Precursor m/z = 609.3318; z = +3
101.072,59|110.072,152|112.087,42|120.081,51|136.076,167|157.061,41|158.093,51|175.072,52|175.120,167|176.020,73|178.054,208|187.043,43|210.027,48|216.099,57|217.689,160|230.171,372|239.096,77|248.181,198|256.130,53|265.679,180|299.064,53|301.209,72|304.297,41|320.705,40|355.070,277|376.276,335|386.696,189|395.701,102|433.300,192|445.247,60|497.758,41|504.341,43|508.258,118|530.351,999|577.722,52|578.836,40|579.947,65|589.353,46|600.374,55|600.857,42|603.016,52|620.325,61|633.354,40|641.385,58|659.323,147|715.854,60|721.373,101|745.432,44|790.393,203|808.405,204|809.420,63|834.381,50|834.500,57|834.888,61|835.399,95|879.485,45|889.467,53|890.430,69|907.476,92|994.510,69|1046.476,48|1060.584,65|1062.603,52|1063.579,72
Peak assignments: 376.276 = y1 +K[TMT6plex], 433.300 = y2 +G, 530.351 = y3 +P, 265.679 = y3^2, 745.432 = y5 +SQ, 301.209 = b1 +[TMT6plex]-A, 620.325 = b4 +MST, 721.373 = b5 +T, 808.405 = b6 +S, 907.476 = b7 +V, 994.510 = b8 +S, 641.385 = y4-17, 790.393 = b6-18, 889.467 = b7-18, 879.485 = a7, 101.072 = Q immonium, 230.171 = intact tag
Best match: [TMT6plex]-AMSTTSVSSSQPGK[TMT6plex]
Conf.: 99%
Theoretical neutral mass: 1824.9657 Da; Share of listed intensity explained: 45%; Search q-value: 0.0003; Species: Rattus norvegicus; Neutral mass: 1824.974 Da; Residues the ladder does not order: M2-T4, S10-Q11

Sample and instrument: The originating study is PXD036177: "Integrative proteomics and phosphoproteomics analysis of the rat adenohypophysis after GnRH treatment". Species: Rattus norvegicus. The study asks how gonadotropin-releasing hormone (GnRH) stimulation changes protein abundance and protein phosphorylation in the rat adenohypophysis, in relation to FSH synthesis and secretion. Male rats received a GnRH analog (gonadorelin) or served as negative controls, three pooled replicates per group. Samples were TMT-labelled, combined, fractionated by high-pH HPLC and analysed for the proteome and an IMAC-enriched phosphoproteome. Recorded for this sample: material: adenohypophysis; multiplexed conditions: negative control and GnRH (gonadorelin) treated. Digestion was done with trypsin. Peptides were fragmented with HCD and the spectra were recorded on Q Exactive HF.